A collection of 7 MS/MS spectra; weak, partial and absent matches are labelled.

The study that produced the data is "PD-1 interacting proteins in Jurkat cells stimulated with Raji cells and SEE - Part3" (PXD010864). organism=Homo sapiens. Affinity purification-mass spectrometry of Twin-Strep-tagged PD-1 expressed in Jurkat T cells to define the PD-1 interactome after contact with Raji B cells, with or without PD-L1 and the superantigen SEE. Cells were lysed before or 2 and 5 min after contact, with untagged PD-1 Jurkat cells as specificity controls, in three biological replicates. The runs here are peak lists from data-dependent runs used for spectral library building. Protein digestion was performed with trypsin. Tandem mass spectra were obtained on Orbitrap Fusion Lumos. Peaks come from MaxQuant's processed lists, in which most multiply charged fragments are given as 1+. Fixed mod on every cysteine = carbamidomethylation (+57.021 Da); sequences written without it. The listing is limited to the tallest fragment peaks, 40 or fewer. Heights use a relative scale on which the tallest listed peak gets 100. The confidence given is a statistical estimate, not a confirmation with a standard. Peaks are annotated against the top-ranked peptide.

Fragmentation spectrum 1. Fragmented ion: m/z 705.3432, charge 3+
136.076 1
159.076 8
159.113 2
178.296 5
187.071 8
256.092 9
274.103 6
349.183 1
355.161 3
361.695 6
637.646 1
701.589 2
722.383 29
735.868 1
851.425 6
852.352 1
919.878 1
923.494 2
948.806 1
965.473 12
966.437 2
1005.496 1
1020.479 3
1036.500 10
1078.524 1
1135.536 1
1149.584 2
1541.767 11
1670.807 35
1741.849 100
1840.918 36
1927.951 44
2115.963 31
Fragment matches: none made
Putative peptide: no peptide assigned

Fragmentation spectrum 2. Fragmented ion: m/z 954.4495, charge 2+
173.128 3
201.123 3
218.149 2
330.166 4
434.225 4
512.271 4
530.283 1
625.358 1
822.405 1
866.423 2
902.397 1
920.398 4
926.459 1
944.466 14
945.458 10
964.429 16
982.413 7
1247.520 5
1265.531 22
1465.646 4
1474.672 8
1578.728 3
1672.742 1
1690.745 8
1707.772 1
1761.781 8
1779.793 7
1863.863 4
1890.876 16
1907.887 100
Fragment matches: 218.149 [y2 +AK] | 434.225 [y4 +SE] | 944.466 [y9] | 1265.531 [y12 +PAD[Cation:Ca]] | 1465.646 [y14 +SI] | 1578.728 [y15 +L] | 1707.772 [y16 +E] | 201.123 [b2 +TV] | 330.166 [b3 +E] | 530.283 [b5 +LS] | 964.429 [b9] | 1474.672 [b14] | 1690.745 [b16 +SE] | 1761.781 [b17 +A] | 926.459 [y9-H2O] | 1247.520 [y12-H2O] | 512.271 [b5-H2O] | 625.358 [b6-H2O] | 1672.742 [b16-H2O] | 173.128 [a2] | 1907.887 [precursor]
Putative peptide: TVELSIPADPANLDSEAK plus a calcium ion in place of two protons (+37.947 Da), site not determined
Reliability: 90%
Protein's organism: Homo sapiens

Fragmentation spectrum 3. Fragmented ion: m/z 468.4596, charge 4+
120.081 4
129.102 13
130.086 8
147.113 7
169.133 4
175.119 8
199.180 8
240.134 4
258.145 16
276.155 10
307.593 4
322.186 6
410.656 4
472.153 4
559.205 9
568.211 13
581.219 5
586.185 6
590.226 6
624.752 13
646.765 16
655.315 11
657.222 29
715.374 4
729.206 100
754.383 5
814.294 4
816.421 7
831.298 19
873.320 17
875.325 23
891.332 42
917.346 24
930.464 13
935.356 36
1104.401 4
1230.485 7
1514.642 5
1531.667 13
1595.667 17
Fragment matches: 147.113 [y1 +K] | 276.155 [y2 +E] | 715.374 [y6] | 816.421 [y7 +T] | 930.464 [y8 +N] | 729.206 [b6] | 1595.667 [b14] | 129.102 [y1-H2O] | 130.086 [y1-NH3] | 258.145 [y2-H2O] | 1531.667 [b14-CH4SO]
Putative peptide: M[Oxidation]LDAEDIVNTARPDEK with a calcium ion in place of two protons (+37.947 Da) (unlocalised)
Reliability: 40%

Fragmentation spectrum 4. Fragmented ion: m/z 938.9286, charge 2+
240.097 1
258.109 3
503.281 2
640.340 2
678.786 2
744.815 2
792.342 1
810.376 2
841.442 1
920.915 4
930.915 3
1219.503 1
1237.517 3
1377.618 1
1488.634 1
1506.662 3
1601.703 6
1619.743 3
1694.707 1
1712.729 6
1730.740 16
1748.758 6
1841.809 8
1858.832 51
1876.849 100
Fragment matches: 503.281 [y4] | 640.340 [y5 +H] | 1377.618 [y11] | 1506.662 [y12 +E] | 1619.743 [y13 +L] | 810.376 [y13++] | 258.109 [b2 +EQ] | 1237.517 [b10] | 1488.634 [b12 +HN] | 744.815 [b12++] | 1601.703 [b13 +L] | 1730.740 [b14 +E] | 240.097 [b2-H2O] | 1219.503 [b10-H2O] | 678.786 [b11-H2O++] | 792.342 [b13-H2O++] | 1712.729 [b14-H2O] | 1876.849 [precursor]
Putative peptide: EQLEEEEEAKHNLEK with a sodium ion in place of a proton (+21.982 Da); the site is not settled
Reliability: 90%
Protein's organism: Homo sapiens

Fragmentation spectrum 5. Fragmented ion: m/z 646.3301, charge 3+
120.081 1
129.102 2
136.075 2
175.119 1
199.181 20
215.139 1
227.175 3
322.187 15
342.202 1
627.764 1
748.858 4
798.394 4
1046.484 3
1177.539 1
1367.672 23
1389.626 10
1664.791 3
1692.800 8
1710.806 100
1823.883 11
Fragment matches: 175.119 [y1 +R] | 322.187 [y2 +F] | 1367.672 [y11] | 748.858 [y12++ +E] | 798.394 [y13++ +V] | 1710.806 [y14 +S[Formyl]] | 1823.883 [y15 +I] | 227.175 [b2 +LI] | 342.202 [b3 +S[Formyl]] | 1692.800 [y14-H2O] | 199.181 [a2] | 120.081 [F immonium]
Putative peptide: LIS[Formyl]VEPRPEQPEPDFR
Reliability: 40%

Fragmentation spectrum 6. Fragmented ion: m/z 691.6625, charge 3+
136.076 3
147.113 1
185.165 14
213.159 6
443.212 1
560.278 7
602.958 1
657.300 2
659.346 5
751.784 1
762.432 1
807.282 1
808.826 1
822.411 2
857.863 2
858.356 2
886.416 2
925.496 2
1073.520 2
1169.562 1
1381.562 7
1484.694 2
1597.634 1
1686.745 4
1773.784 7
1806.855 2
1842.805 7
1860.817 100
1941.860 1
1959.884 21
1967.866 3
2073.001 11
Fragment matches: 147.113 [y1 +K] | 762.432 [y7] | 925.496 [y8 +Y] | 1169.562 [y10 +DE] | 1686.745 [y15] | 1773.784 [y16 +S] | 1860.817 [y17 +S] | 1959.884 [y18 +V] | 213.159 [b2 +IV] | 857.863 [b16++] | 1842.805 [y17-H2O] | 1941.860 [y18-H2O] | 185.165 [a2] | 136.076 [Y immonium]
Putative peptide: IVSSSDVGHDEYSTQSLVK and a sodium ion in place of a proton (+21.982 Da), position not fixed by the fragments
Reliability: 90%
Protein's organism: Homo sapiens

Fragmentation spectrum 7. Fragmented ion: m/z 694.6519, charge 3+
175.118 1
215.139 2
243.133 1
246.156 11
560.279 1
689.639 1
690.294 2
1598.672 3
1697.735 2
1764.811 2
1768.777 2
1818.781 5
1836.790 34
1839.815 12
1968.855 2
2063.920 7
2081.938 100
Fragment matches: 175.118 [y1 +R] | 246.156 [y2 +A] | 1598.672 [y15] | 1697.735 [y16 +V] | 1768.777 [y17 +A] | 1839.815 [y18 +A] | 1968.855 [y19 +E] | 243.133 [b2 +LE] | 1836.790 [b18] | 1818.781 [b18-H2O] | 215.139 [a2] | 2081.938 [precursor]
Putative peptide: LEAAVAQSEQQGEAALSDAR with a calcium ion in place of two protons (+37.947 Da); the site is not settled
Reliability: 40%